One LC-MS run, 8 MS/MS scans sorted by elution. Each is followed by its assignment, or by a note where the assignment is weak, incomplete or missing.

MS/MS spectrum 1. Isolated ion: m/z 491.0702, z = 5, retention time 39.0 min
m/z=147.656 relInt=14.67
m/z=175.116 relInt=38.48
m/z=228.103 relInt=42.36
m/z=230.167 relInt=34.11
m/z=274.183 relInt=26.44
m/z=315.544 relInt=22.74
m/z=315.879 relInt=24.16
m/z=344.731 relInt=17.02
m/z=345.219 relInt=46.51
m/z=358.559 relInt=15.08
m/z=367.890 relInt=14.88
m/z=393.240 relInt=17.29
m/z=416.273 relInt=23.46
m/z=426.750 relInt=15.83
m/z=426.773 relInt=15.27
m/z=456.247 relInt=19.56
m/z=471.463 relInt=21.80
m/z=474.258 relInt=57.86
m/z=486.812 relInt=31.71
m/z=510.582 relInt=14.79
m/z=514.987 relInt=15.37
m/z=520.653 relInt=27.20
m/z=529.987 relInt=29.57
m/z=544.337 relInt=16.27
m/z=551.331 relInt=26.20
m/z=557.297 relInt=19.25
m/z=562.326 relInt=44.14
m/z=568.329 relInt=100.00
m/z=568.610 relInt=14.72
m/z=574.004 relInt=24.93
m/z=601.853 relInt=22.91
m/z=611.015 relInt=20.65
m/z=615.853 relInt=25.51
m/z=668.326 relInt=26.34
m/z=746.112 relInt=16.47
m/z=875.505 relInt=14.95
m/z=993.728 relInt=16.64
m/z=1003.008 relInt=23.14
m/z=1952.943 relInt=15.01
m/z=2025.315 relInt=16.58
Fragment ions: no assignments
Assignment: unknown

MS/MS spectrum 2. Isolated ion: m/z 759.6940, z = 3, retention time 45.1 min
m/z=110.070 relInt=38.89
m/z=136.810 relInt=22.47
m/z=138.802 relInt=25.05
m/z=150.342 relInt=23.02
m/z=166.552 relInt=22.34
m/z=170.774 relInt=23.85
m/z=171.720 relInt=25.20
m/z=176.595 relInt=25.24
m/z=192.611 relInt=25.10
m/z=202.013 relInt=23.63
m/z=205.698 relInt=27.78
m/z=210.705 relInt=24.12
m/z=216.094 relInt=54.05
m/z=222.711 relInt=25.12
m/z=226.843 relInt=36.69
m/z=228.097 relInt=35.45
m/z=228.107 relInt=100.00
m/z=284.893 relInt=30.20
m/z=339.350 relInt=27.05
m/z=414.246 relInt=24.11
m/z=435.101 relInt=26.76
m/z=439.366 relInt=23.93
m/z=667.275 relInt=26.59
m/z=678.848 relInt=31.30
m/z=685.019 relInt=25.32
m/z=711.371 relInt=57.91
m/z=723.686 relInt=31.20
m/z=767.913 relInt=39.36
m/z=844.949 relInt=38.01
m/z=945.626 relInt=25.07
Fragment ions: no assignments
Assignment: unassigned

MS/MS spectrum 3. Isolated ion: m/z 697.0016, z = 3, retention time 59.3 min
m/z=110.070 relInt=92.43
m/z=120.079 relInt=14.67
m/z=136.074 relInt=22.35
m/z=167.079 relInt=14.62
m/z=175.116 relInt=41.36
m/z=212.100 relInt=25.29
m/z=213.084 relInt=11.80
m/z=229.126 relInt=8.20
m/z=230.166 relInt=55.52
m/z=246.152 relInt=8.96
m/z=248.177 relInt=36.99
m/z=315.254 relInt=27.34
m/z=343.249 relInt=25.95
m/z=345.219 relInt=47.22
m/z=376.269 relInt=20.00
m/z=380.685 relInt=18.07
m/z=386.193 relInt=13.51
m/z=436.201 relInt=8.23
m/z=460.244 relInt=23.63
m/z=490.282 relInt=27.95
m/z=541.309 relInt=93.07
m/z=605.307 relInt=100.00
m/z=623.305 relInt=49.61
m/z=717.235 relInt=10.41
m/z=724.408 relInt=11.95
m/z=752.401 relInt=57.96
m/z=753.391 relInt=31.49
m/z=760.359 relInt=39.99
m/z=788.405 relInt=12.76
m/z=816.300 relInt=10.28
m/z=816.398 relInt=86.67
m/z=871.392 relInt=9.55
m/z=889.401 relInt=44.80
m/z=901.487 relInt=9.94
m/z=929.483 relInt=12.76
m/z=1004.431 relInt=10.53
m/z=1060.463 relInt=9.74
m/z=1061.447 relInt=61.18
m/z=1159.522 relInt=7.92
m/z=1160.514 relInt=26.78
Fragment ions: no assignments
Assignment: no confident match

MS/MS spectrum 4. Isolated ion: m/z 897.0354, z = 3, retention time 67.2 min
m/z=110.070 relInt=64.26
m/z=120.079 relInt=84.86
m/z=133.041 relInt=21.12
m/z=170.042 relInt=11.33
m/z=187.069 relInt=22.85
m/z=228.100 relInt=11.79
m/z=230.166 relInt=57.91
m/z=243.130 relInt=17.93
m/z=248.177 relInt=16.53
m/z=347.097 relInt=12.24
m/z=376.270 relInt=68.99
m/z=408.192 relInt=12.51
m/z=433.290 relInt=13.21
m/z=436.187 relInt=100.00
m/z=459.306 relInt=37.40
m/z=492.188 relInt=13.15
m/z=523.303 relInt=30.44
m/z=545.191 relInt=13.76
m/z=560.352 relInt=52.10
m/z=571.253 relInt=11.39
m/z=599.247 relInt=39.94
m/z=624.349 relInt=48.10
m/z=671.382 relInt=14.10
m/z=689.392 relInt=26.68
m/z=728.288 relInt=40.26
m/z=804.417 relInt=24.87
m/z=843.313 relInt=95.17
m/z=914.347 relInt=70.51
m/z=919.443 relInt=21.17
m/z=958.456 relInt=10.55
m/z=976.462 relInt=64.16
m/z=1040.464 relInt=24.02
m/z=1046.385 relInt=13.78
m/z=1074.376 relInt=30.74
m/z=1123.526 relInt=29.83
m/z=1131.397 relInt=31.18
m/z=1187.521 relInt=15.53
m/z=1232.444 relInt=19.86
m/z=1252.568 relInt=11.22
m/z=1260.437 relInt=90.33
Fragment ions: no assignments
Assignment: no confident match

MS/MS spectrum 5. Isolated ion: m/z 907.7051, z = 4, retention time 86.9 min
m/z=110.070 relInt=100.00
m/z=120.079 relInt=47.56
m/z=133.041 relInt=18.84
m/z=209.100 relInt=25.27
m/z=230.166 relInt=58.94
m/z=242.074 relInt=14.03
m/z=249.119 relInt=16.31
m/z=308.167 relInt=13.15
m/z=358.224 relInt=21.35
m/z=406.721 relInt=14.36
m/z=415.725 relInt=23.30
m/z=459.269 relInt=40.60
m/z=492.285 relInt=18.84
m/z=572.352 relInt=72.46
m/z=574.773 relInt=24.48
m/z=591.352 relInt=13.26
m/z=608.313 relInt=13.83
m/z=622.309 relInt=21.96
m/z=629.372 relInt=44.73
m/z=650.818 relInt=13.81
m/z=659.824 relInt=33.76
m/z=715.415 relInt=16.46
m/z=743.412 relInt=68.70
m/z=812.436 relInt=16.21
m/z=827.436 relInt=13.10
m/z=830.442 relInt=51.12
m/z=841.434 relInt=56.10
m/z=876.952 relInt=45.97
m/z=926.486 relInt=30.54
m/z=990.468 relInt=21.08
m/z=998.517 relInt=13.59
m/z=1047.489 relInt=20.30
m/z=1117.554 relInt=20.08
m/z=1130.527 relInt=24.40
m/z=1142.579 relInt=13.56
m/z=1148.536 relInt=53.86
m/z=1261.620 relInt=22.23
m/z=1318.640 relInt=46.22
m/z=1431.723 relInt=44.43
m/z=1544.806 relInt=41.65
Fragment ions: no assignments
Assignment: unassigned

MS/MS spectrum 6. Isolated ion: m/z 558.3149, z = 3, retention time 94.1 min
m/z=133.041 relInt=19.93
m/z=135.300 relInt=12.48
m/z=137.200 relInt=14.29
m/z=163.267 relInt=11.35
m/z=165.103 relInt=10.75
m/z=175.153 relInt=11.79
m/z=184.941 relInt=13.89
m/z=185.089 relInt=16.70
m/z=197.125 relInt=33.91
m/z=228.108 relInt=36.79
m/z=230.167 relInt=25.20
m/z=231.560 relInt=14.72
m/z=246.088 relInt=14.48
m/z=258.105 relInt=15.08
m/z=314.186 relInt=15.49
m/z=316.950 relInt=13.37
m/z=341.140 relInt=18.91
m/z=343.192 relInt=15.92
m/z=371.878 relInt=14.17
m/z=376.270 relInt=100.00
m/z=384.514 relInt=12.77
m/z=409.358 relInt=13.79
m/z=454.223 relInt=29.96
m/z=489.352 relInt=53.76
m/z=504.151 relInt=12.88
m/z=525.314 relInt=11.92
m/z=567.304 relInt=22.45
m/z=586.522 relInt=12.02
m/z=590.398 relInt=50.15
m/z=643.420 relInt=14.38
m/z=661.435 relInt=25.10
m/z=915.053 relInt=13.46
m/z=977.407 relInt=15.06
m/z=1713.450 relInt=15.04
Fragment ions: no assignments
Assignment: not identified

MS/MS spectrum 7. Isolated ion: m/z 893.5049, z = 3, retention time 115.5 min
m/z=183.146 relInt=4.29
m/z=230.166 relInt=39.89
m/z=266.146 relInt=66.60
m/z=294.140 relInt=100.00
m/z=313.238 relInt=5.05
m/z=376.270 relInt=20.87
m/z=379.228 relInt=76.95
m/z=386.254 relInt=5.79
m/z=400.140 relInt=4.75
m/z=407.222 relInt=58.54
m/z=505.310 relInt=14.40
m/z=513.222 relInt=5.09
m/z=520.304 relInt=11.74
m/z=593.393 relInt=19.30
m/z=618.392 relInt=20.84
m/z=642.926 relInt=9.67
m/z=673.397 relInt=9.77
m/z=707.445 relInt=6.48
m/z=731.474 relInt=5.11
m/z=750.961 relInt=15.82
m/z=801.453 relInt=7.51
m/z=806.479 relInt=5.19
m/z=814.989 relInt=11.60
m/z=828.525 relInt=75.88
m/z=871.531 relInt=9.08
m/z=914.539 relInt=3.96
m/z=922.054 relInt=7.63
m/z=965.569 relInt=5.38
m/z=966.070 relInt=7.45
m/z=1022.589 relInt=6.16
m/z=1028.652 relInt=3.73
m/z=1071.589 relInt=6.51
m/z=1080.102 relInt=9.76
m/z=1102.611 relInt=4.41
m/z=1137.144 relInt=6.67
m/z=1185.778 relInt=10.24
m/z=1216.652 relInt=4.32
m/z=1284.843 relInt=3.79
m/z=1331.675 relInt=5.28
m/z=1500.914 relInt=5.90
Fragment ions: no assignments
Assignment: no peptide assigned

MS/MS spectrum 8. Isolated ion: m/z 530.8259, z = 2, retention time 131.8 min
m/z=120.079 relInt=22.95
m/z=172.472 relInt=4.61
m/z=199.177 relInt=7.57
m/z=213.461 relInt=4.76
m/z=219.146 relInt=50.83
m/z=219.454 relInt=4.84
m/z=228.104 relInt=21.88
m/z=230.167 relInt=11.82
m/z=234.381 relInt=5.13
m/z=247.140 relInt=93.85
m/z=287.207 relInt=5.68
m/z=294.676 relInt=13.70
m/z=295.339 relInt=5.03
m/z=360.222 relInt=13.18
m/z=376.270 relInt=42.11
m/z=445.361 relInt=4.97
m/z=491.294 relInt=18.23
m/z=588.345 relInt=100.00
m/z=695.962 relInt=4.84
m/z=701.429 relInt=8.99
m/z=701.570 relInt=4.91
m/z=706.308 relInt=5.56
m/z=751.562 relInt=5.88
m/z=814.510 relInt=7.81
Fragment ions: no assignments
Assignment: unassigned

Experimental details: Sample: Mus musculus. Sample details: run type: fraction series; material: striatum; mixed conditions: vehicle + L-dopa and sitagliptin + L-dopa; fraction: fraction 07. Proteolysis: trypsin. MS/MS on Orbitrap Exploris 240, fragmentation by HCD.